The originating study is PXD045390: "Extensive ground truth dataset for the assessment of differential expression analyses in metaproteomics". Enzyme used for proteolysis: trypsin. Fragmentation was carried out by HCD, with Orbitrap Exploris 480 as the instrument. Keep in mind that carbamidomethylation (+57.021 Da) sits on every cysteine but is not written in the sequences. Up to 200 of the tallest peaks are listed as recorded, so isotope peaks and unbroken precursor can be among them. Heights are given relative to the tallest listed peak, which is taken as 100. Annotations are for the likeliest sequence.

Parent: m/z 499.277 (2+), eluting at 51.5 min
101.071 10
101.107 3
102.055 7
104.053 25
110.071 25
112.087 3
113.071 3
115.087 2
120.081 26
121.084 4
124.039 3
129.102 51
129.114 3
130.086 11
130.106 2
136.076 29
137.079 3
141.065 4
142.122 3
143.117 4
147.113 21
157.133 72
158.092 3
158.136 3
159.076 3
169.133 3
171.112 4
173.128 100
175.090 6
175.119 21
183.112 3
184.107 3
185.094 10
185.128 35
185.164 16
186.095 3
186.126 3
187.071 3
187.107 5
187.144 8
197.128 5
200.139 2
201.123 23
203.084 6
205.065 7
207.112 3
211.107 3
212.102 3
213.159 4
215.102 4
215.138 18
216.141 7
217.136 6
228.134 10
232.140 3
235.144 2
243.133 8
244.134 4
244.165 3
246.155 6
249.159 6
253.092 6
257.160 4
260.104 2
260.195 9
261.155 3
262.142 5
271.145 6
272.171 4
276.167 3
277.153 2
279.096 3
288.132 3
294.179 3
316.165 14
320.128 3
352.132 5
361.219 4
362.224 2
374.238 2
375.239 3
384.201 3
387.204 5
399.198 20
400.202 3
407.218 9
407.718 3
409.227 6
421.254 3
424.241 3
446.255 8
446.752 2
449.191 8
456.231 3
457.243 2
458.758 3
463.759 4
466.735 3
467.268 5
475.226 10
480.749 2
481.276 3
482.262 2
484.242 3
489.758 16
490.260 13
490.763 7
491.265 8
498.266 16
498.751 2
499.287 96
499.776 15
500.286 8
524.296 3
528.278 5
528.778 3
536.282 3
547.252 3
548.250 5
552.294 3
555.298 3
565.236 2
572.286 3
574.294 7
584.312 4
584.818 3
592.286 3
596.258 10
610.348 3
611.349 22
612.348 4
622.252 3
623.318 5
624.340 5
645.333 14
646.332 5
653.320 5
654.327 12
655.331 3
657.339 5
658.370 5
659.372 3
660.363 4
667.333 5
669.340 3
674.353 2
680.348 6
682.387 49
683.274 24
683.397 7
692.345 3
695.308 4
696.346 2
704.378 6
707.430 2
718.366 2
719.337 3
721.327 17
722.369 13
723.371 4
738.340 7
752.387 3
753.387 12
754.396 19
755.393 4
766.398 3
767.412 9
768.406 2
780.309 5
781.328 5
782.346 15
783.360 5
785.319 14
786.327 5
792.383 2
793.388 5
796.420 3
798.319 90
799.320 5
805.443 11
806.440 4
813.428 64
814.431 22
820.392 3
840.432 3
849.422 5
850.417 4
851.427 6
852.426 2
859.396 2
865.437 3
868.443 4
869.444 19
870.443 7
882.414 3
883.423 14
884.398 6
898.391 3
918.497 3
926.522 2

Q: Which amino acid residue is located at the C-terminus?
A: Lysine [K].

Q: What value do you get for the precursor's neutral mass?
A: (m/z − 1.00728) × 2 = 996.539 Da.

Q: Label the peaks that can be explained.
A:
* 147.113 = y1
* 262.142 = y2
* 399.198 = y3
* 611.349 = y5
* 682.387 = y6
* 813.428 = y7
* 407.218 = y7++
* 463.759 = y8++
* 185.128 = b2
* 316.165 = b3
* 387.204 = b4
* 129.102 = y1-H2O
* 130.086 = y1-NH3
* 157.133 = a2
* 421.254 = int. AIVH
* 101.107 = immonium K
* 104.053 = immonium M
* 110.071 = immonium H
* 130.106 = y1-H2O isotope
* 158.136 = a2 isotope
* 400.202 = y3 isotope
* 407.718 = y7++ isotope
* 612.348 = y5 isotope
* 814.431 = y7 isotope

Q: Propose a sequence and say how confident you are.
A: ALMAIVHDK (0.99)

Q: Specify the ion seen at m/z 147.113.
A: m/z 147.113 is assigned as y1, that is, the last residue (K), charge 1+.

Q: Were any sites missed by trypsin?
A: None were missed.